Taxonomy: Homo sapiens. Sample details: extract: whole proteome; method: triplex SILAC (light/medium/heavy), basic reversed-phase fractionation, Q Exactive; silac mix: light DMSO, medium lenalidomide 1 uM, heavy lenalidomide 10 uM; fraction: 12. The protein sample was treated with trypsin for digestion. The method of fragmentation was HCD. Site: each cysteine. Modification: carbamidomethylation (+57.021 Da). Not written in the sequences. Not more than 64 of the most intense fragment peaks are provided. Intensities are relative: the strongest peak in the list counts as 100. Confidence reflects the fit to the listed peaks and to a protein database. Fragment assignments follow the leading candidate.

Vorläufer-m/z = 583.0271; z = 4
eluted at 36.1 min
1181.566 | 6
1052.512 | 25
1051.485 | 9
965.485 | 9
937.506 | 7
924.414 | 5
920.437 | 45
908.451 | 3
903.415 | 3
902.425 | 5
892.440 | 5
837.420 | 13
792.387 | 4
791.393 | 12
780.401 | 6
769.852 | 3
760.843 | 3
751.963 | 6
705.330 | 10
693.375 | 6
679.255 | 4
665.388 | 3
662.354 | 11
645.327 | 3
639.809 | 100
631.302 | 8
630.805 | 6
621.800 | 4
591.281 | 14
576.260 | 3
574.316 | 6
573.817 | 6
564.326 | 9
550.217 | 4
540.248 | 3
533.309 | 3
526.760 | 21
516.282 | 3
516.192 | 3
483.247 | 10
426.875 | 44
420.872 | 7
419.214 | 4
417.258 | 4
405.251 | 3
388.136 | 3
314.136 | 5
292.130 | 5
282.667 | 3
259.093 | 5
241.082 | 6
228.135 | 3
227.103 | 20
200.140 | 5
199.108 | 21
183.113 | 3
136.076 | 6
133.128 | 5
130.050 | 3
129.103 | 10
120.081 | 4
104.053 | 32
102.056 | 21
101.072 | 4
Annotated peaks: 417.258 [y3], 564.326 [y4], 282.667 [y4^2+], 693.375 [y5], 780.401 [y6], 837.420 [y7], 419.214 [y7^2+], 908.451 [y8], 965.485 [y9], 483.247 [y9^2+], 1052.512 [y10], 526.760 [y10^2+], 1181.566 [y11], 591.281 [y11^2+], 639.809 [y12^2+], 426.875 [y12^3+], 705.330 [y13^2+], 769.852 [y14^2+], 405.251 [b3], 533.309 [b4], 662.354 [b5], 791.393 [b6], 920.437 [b7], 1051.485 [b8], 129.103 [y1-18], 630.805 [y12-18^2+], 631.302 [y12-17^2+], 760.843 [y14-18^2+], 516.282 [b4-17], 645.327 [b5-17], 902.425 [b7-18], 903.415 [b7-17], 892.440 [a7], 199.108 [internal PE-28], 227.103 [internal PE], 241.082 [internal EE-18], 259.093 [internal EE], 292.130 [internal YQ], 314.136 [internal PES], 388.136 [internal EEE], 516.192 [internal QEEE], 550.217 [internal YQEE], 101.072 [immonium Q], 102.056 [immonium E], 104.053 [immonium M], 120.081 [immonium F], 136.076 [immonium Y]
Matches: {"KIYQEEEMPESGAGSEFNRK": "confident, 99%"}
PTMs: none | Share of listed intensity explained: 88% | Backbone bonds with an ion: 15 of 19 | Protein: General transcription factor IIF subunit 1 (GTF2F1, P35269) | Position in protein: 55-74 | Measured neutral mass: 2328.079 Da | Order not shown by the fragments: K1-Y3, N18-K20